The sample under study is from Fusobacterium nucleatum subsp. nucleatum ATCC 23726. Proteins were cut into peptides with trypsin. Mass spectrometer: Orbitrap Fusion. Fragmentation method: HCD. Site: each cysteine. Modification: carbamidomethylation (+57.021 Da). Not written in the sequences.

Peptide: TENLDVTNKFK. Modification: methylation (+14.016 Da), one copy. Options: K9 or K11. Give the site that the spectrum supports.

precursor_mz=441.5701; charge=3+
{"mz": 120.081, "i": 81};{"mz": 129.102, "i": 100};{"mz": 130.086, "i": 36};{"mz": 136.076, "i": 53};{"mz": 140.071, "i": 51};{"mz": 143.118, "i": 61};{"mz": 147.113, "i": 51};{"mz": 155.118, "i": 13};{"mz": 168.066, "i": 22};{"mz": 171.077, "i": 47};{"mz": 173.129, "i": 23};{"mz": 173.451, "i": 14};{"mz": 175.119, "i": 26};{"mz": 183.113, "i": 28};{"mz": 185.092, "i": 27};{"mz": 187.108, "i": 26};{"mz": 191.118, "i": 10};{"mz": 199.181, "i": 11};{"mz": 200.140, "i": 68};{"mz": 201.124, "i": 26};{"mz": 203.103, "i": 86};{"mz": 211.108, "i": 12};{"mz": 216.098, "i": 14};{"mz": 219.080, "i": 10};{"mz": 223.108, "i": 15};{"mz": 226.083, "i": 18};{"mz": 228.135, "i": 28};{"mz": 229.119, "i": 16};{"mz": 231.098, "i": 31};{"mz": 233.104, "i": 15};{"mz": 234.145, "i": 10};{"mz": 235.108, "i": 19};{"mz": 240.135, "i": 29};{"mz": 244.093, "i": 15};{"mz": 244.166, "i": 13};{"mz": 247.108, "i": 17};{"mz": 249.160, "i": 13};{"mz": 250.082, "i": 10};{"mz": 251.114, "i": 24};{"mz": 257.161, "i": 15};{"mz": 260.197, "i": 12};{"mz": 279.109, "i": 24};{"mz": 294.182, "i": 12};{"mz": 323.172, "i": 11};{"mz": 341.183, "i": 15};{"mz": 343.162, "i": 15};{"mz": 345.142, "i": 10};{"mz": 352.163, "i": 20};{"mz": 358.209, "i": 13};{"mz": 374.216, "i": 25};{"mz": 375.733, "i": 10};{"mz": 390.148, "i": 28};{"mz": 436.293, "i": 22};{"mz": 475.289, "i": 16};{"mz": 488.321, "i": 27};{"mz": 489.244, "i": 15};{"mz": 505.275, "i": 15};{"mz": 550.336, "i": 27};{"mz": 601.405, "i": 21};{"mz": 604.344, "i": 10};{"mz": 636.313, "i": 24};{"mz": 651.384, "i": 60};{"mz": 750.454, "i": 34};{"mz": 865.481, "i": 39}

Take y1 at 147.113 and y2 at 294.182: this evidence fits K9 and not K11. Assigned site K9: TENLDVTNK[+14.0157]FK.

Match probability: 90%
Peak annotations:
147.11,y1
294.18,y2
436.29,y3
550.34,y4
651.38,y5
750.45,y6
375.73,y6++
865.48,y7
231.10,b2
345.14,b3
129.10,y1-H2O
130.09,y1-NH3
203.10,a2
343.16,NLD internal
358.21,TNK[+14.0157] internal
505.28,TNK[+14.0157]F internal
120.08,F immonium